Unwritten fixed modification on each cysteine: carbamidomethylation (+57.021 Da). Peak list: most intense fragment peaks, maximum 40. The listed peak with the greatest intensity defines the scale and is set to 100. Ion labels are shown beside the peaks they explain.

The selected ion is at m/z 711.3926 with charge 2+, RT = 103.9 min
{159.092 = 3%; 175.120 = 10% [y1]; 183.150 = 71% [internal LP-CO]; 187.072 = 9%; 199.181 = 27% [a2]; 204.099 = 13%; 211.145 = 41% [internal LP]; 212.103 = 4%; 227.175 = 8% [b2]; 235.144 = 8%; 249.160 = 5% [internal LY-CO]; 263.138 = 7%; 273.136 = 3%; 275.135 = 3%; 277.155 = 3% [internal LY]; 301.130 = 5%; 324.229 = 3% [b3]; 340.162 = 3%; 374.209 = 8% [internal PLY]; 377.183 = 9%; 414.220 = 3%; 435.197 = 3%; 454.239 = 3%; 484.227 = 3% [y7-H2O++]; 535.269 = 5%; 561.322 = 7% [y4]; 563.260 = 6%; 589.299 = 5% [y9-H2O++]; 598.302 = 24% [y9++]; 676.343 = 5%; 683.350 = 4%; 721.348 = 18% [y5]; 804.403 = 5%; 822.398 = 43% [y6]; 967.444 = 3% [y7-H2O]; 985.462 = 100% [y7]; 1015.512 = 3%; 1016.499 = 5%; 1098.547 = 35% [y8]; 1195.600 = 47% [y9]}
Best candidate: LLPLYTCCLLR [90%]
Formula: C64H108N16O16S2
Theoretical neutral mass: 1420.7571 Da
Error: +9.5 ppm
Matched intensity: 81%
Observed mass: 1420.771 Da
Order not fixed by the main ion series: C8-L10

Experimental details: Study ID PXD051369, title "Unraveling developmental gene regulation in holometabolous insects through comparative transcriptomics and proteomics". Material from Bombyx mori was analysed. Sample conditions: material: whole animal; time: pupa, day 3 post-pupation; stage: pupa. Proteolysis was carried out with trypsin. Recorded with HCD fragmentation (instrument: Orbitrap Exploris 480).